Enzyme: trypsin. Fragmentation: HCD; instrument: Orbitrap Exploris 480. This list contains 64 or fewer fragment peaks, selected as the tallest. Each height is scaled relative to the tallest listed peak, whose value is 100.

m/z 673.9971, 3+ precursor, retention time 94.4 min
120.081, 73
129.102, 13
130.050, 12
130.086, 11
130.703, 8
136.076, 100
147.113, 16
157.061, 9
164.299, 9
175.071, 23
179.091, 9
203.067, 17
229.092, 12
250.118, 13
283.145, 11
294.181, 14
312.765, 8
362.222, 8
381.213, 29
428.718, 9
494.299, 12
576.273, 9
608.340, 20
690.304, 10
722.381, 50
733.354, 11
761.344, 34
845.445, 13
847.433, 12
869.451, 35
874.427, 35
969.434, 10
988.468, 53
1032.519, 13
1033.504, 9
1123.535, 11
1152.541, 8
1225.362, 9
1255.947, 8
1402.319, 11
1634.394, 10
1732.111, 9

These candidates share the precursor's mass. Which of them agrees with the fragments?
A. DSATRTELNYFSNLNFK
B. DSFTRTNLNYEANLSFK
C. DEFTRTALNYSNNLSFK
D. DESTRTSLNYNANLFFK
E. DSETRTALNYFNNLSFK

Candidate E, DSETRTALNYFNNLSFK. Matching the b and y ions to the spectrum gives 10 for A, 6 for B, 6 for C, 3 for D and 14 for E.

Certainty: 99%
Peak assignments: Imm-F = 120.08, y1-H2O = 129.10, y1-NH3 = 130.09, Imm-Y = 136.08, y1 = 147.11, a2 = 175.07, b2 = 203.07, internal NN = 229.09, y2 = 294.18, y3 = 381.21, y4 = 494.30, b10(2+) = 576.27, y5 = 608.34, b6 = 690.30, y6 = 722.38, b7 = 761.34, y7 = 869.45, b8 = 874.43, b9 = 988.47, y8 = 1032.52